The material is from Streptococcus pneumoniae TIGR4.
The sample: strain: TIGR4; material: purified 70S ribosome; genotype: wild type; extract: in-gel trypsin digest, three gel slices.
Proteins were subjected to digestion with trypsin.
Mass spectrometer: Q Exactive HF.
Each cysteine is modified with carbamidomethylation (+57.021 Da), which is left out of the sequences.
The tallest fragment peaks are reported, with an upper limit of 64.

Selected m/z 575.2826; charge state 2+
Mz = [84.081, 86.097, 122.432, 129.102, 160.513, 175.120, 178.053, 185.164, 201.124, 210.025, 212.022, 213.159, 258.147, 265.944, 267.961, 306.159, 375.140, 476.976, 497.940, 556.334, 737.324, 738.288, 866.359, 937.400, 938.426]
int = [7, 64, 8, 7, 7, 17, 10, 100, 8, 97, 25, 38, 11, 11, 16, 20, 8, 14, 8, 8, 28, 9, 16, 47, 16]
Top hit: VIAESTNEMR
Est. probability: 0.99
Intensity explained: 55% | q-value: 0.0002 | Protein: ABC transporter, ATP-binding/permease protein (SP_2073, A0A0H2US37) | Location: 93-102 | Protein's organism: Streptococcus pneumoniae | Measured neutral mass: 1148.551 Da | Residues whose order the peaks leave open: V1-I2, S5-E8
Fragment matches: 175.120 y(1), 306.159 y(2), 737.324 y(6), 866.359 y(7), 937.400 y(8), 213.159 b(2), 185.164 a(2), 86.097 immonium L/I